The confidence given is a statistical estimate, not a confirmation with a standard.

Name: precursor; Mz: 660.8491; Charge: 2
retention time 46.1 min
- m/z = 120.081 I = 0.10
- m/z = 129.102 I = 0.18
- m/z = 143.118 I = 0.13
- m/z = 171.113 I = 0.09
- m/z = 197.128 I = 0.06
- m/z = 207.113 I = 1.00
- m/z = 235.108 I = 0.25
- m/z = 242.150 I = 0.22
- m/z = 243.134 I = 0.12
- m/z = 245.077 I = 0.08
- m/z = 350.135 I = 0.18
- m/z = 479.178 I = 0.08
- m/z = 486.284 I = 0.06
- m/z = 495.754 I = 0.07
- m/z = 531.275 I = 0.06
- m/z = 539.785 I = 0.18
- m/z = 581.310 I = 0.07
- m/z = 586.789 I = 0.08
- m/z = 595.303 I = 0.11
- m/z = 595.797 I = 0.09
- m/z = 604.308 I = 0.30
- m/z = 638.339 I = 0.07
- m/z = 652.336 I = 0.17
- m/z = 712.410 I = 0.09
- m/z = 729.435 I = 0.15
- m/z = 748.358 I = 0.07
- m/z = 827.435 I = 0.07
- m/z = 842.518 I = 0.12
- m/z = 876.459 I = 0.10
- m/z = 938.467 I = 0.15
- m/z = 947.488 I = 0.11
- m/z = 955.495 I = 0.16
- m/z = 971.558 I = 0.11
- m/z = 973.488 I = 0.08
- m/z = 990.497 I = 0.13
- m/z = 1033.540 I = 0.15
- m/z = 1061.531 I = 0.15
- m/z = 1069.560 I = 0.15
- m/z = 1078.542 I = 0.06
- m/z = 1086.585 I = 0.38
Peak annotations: 729.435 y(6) | 842.518 y(7) +I | 971.558 y(8) +E | 486.284 y(8)(2+) | 1086.585 y(9) +D | 235.108 b(2) +SF | 350.135 b(3) +D | 479.178 b(4) +E | 748.358 b(6) +IR | 876.459 b(7) +K | 990.497 b(8) +N | 495.754 b(8)(2+) | 1061.531 b(9) +A | 531.275 b(9)(2+) | 595.303 b(10)(2+) +Q | 242.150 y(2)-18 | 243.134 y(2)-17 | 712.410 y(6)-17 | 1069.560 y(9)-17 | 973.488 b(8)-17 | 586.789 b(10)-17(2+) | 207.113 a(2) | 1033.540 a(9) | 652.336 prec-17(2+) | 245.077 int(DE) | 120.081 Imm-F
Interpretation: SFDEIRKNAQL
Confidence in the match: confident
Monoisotopic mass: 1319.6834 Da; Error: +0.2 ppm; Bond coverage: 9 of 10; Protein: Nicotinamide phosphoribosyltransferase (NAMPT, P43490); Location: 472-482; Taxon: Homo sapiens; Measured neutral mass: 1319.684 Da

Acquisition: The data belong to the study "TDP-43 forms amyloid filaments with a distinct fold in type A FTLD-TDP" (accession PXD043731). Species of origin: Homo sapiens. Peptides were generated by digestion with chymotrypsin. Setup: Orbitrap Eclipse, HCD.